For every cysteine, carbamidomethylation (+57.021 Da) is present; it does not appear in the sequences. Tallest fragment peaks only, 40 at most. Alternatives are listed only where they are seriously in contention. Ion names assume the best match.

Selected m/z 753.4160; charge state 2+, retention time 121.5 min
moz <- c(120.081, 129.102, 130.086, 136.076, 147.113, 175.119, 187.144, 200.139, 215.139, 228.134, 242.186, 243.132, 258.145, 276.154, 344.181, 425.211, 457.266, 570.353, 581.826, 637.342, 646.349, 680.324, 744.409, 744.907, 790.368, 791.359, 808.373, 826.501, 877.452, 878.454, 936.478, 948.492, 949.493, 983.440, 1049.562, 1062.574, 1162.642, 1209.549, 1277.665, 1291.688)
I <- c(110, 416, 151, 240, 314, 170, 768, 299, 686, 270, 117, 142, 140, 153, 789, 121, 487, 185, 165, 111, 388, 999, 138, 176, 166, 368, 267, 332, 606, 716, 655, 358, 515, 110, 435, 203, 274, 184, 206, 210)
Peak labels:
| m/z | ion |
|---|---|
| 129.102 | y_1-H2O+ |
| 130.086 | y_1-NH3+ |
| 136.076 | immonium Y |
| 147.113 | y_1+ |
| 187.144 | a_2+ |
| 215.139 | b_2+ |
| 242.186 | int. LK |
| 243.132 | int. LE |
| 258.145 | y_2-H2O+ |
| 276.154 | y_2+ |
| 344.181 | b_3+ |
| 457.266 | b_4+ |
| 570.353 | b_5+ |
| 581.826 | y_10++ |
| 637.342 | y_11-H2O++ |
| 646.349 | y_11++ |
| 680.324 | y_6+ |
| 744.409 | p-H2O++ |
| 744.907 | p-NH3++ |
| 790.368 | y_7-H2O+ |
| 791.359 | y_7-NH3+ |
| 826.501 | b_7+ |
| 936.478 | y_8+ |
| 1049.562 | y_9+ |
| 1162.642 | y_10+ |
| 1291.688 | y_11+ |
Top candidate: TLELLKQPGSYEK
Confidence: 99%
Chemical formula: C68H112N16O22
Theoretical neutral mass: 1504.8137 Da
Precursor mass error: +2.5 ppm
Cleavages seen: 7 of 12
Precursor neutral mass: 1504.817 Da

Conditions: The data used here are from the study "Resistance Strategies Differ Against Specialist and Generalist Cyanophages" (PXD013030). Experimental condition: organism: Synechococcus; treatment: cyanophage infection. The protease here was trypsin. Mass spectrometer: Q Exactive. Fragmentation method: HCD.